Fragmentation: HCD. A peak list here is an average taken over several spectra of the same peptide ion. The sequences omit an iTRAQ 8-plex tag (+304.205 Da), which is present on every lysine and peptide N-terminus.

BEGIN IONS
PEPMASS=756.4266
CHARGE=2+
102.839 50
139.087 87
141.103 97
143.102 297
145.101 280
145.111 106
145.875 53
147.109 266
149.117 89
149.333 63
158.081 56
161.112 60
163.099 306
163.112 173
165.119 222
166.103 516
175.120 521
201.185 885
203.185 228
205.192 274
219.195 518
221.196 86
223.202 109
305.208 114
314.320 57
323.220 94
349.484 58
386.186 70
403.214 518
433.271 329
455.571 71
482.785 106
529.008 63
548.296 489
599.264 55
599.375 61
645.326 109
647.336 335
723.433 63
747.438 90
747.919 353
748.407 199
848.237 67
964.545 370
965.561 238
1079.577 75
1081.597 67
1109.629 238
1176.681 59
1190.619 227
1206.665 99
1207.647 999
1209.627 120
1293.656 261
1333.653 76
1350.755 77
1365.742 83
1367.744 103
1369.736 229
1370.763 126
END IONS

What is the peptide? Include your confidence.
QDKEPMR, probability 99%

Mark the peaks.
y1 = 175.120; y3 = 403.214; b2 = 548.296; y5 = 964.545; precursor-NH3 2+ = 747.919; b1 = 433.271; b4 = 1109.629; y5 13C = 965.561; intact tag = 305.208; y5 2+ = 482.785; b5 = 1206.665; precursor-H2O 2+ = 747.438; y6 = 1079.577; y3-NH3 = 386.186